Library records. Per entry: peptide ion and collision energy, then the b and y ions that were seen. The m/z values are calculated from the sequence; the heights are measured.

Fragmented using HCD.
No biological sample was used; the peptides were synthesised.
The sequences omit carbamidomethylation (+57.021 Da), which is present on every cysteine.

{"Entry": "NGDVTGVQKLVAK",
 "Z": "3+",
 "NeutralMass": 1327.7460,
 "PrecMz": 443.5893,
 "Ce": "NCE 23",
 "ions": [[147.113, 59, "y1"], [172.072, 174, "b2"], [218.150, 58, "y2"], [279.702, 37, "y5^2"], [287.099, 84, "b3"], [317.218, 55, "y3"], [343.732, 47, "y6^2"], [386.167, 13, "b4"], [393.266, 37, "y7^2"], [421.777, 506, "y8^2"], [430.302, 42, "y4"], [472.300, 999, "y9^2"], [521.835, 661, "y10^2"], [558.397, 13, "y5"], [579.348, 505, "y11^2"], [607.859, 919, "y12^2"], [686.456, 32, "y6"], [785.524, 8, "y7"], [842.546, 32, "y8"], [943.594, 25, "y9"]]}

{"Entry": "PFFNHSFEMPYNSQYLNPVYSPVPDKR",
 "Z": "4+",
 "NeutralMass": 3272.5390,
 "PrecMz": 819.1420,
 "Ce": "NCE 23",
 "ions": [[175.119, 315, "y1"], [245.128, 163, "b2"], [303.214, 487, "y2"], [481.259, 180, "y8^2"], [503.725, 635, "b8^2"], [515.294, 168, "y4"], [569.245, 757, "b9^2"], [579.319, 470, "y10^2"], [617.771, 239, "b10^2"], [643.299, 190, "b5"], [692.883, 324, "y12^2"], [711.415, 289, "y6"], [713.029, 999, "y18^3"], [756.324, 431, "b12^2"], [774.414, 664, "y13^2"], [798.447, 625, "y7"], [838.444, 591, "y14^2"], [881.960, 697, "y15^2"], [938.981, 726, "y16^2"], [961.510, 490, "y8"], [1006.442, 568, "b8"], [1010.480, 295, "y25^3"], [1020.513, 250, "y17^2"], [1059.503, 355, "y26^3"], [1069.039, 801, "y18^2"], [1137.482, 839, "b9"], [1157.631, 226, "y10"]]}

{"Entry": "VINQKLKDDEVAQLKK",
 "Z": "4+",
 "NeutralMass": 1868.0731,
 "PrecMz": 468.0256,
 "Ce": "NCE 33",
 "ions": [[147.113, 581, "y1"], [194.650, 14, "y3^2"], [213.160, 490, "b2"], [258.679, 32, "y4^2"], [275.208, 493, "y2"], [294.197, 227, "y5^2"], [327.203, 61, "b3"], [343.732, 133, "y6^2"], [388.292, 399, "y3"], [391.887, 9, "y10^3"], [395.215, 18, "b10^3"], [408.253, 49, "y7^2"], [429.582, 9, "y11^3"], [455.261, 26, "b4"], [465.766, 83, "y8^2"], [514.966, 39, "y13^3"], [516.350, 346, "y4"], [523.280, 101, "y9^2"], [527.798, 67, "b9^2"], [532.298, 11, "b14^3"], [552.981, 749, "y14^3"], [587.388, 999, "y5"], [590.676, 411, "y15^3"], [592.320, 179, "b10^2"], [641.854, 39, "b11^2"], [643.869, 192, "y11^2"], [677.372, 13, "b12^2"], [686.456, 237, "y6"], [696.440, 31, "b6"], [707.917, 354, "y12^2"], [771.946, 111, "y13^2"], [815.499, 104, "y7"], [828.968, 194, "y14^2"], [930.525, 67, "y8"], [1045.552, 108, "y9"], [1173.647, 45, "y10"], [1183.632, 22, "b10"], [1286.731, 31, "y11"]]}

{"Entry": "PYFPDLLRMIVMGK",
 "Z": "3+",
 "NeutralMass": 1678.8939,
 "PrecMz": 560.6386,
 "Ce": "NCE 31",
 "ions": [[147.113, 196, "y1"], [204.134, 153, "y2"], [261.123, 438, "b2"], [335.175, 154, "y3"], [408.192, 119, "b3"], [434.243, 70, "y4"], [530.822, 181, "y9^2"], [588.336, 39, "y10^2"], [636.862, 862, "y11^2"], [710.396, 999, "y12^2"], [791.928, 430, "y13^2"], [1060.637, 43, "y9"], [1175.664, 55, "y10"], [1272.717, 56, "y11"]]}

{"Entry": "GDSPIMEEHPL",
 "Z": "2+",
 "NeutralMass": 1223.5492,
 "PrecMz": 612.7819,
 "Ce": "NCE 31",
 "ions": [[132.102, 10, "y1"], [173.056, 116, "b2"], [229.155, 501, "y2"], [260.088, 102, "b3"], [357.140, 59, "b4"], [366.214, 124, "y3"], [470.225, 62, "b5"], [483.242, 938, "y8^2"], [495.256, 130, "y4"], [526.758, 233, "y9^2"], [601.265, 30, "b6"], [624.299, 273, "y5"], [755.339, 999, "y6"], [868.423, 401, "y7"], [965.476, 311, "y8"], [1052.508, 56, "y9"]]}

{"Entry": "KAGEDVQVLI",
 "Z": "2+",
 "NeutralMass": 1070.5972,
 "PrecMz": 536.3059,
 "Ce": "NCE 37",
 "ions": [[132.102, 265, "y1"], [200.139, 40, "b2"], [245.186, 335, "y2"], [251.119, 11, "b5^2"], [257.161, 20, "b3"], [300.653, 50, "b6^2"], [364.682, 49, "b7^2"], [386.203, 76, "b4"], [501.230, 450, "b5"], [600.299, 634, "b6"], [728.357, 999, "b7"], [827.426, 564, "b8"], [940.510, 46, "b9"]]}

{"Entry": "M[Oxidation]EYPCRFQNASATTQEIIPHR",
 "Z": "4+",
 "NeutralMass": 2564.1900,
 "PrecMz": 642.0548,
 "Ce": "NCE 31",
 "ions": [[175.119, 168, "y1"], [205.119, 136, "y3^2"], [261.661, 32, "y4^2"], [277.085, 258, "b2"], [312.178, 65, "y2"], [409.231, 999, "y3"], [440.149, 286, "b3"], [446.754, 21, "y7^2"], [497.277, 23, "y8^2"], [522.315, 403, "y4"], [564.734, 18, "b8^2"], [621.755, 40, "b9^2"], [635.399, 336, "y5"], [657.274, 115, "b10^2"], [700.790, 49, "b11^2"], [709.357, 36, "y18^3"], [736.308, 35, "b12^2"], [763.711, 21, "y19^3"], [764.441, 311, "y6"], [786.832, 61, "b13^2"], [892.500, 114, "y7"], [965.907, 25, "b16^2"], [993.548, 43, "y8"]]}

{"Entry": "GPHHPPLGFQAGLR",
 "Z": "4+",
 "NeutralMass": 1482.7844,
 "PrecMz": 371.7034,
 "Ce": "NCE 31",
 "ions": [[144.605, 11, "y2^2"], [155.081, 121, "b2"], [173.116, 18, "y3^2"], [175.119, 535, "y1"], [208.634, 14, "y4^2"], [263.630, 118, "b5^2"], [288.203, 157, "y2"], [292.140, 46, "b3"], [312.156, 127, "b6^2"], [345.224, 999, "y3"], [368.698, 156, "b7^2"], [397.209, 577, "b8^2"], [416.262, 710, "y4"], [429.199, 175, "b4"], [470.743, 342, "b9^2"], [526.252, 108, "b5"], [528.303, 101, "y10^2"], [736.389, 56, "b7"], [793.410, 348, "b8"], [940.479, 22, "b9"]]}

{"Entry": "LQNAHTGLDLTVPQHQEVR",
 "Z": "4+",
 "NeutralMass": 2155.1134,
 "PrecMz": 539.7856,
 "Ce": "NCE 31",
 "ions": [[175.119, 45, "y1"], [242.150, 158, "b2"], [274.187, 136, "y2"], [282.648, 17, "b5^2"], [298.491, 11, "y7^3"], [333.172, 12, "b6^2"], [334.677, 103, "y5^2"], [356.193, 15, "b3"], [361.683, 18, "b7^2"], [398.707, 19, "y6^2"], [403.230, 41, "y3"], [418.225, 7, "b8^2"], [427.230, 11, "b4"], [447.233, 999, "y7^2"], [475.738, 80, "b9^2"], [496.767, 126, "y8^2"], [531.289, 136, "y4"], [532.280, 36, "b10^2"], [547.291, 80, "y9^2"], [564.289, 25, "b5"], [577.304, 62, "y15^3"], [582.804, 15, "b11^2"], [600.983, 23, "y16^3"], [603.833, 76, "y10^2"], [638.998, 141, "y17^3"], [661.341, 66, "b18^3"], [661.347, 66, "y11^2"], [665.337, 12, "b6"], [668.347, 212, "y5"], [681.684, 51, "y18^3"], [717.889, 14, "y12^2"], [722.358, 27, "b7"], [746.399, 43, "y13^2"], [796.406, 74, "y6"], [796.923, 48, "y14^2"], [835.442, 18, "b8"], [865.453, 130, "y15^2"], [893.459, 739, "y7"], [900.971, 7, "y16^2"], [950.469, 72, "b9"], [992.527, 37, "y8"], [1063.553, 13, "b10"], [1093.575, 29, "y9"], [1164.601, 7, "b11"], [1206.659, 4, "y10"], [1321.686, 4, "y11"]]}

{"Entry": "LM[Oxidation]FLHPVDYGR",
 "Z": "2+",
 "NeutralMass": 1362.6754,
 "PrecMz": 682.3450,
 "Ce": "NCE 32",
 "ions": [[175.119, 43, "y1"], [232.140, 20, "y2"], [261.127, 225, "b2"], [353.680, 31, "y6^2"], [395.204, 378, "y3"], [408.195, 266, "b3"], [422.209, 154, "y7^2"], [478.751, 15, "y8^2"], [510.231, 40, "y4"], [521.279, 41, "b4"], [552.285, 62, "y9^2"], [609.299, 37, "y5"], [625.803, 41, "y10^2"], [658.338, 82, "b5"], [706.352, 999, "y6"], [755.391, 4, "b6"], [843.411, 358, "y7"], [854.459, 7, "b7"], [956.495, 91, "y8"], [969.486, 26, "b8"], [1103.563, 125, "y9"]]}

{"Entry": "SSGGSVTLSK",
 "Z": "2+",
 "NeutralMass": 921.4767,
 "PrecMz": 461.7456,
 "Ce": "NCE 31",
 "ions": [[147.113, 111, "y1"], [175.071, 366, "b2"], [234.145, 190, "y2"], [289.114, 28, "b4"], [347.229, 112, "y3"], [374.714, 11, "y8^2"], [418.230, 47, "y9^2"], [448.277, 216, "y4"], [547.345, 113, "y5"], [634.377, 129, "y6"], [691.398, 251, "y7"], [748.420, 999, "y8"], [835.452, 113, "y9"]]}

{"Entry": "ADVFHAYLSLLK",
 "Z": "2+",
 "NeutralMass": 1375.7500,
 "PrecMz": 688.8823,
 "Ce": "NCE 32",
 "ions": [[147.113, 780, "y1"], [187.071, 153, "b2"], [260.197, 585, "y2"], [286.140, 660, "b3"], [373.281, 129, "y3"], [402.687, 5, "b7^2"], [433.208, 44, "b4"], [460.313, 275, "y4"], [472.782, 999, "y8^2"], [502.745, 56, "b9^2"], [546.316, 442, "y9^2"], [559.287, 14, "b10^2"], [570.267, 442, "b5"], [573.397, 165, "y5"], [595.850, 309, "y10^2"], [641.304, 526, "b6"], [653.364, 105, "y11^2"], [736.460, 423, "y6"], [804.367, 387, "b7"], [807.497, 895, "y7"], [917.452, 361, "b8"], [944.556, 676, "y8"], [1004.484, 332, "b9"], [1091.625, 236, "y9"], [1117.568, 112, "b10"], [1190.693, 28, "y10"], [1230.652, 70, "b11"], [1305.720, 6, "y11"]]}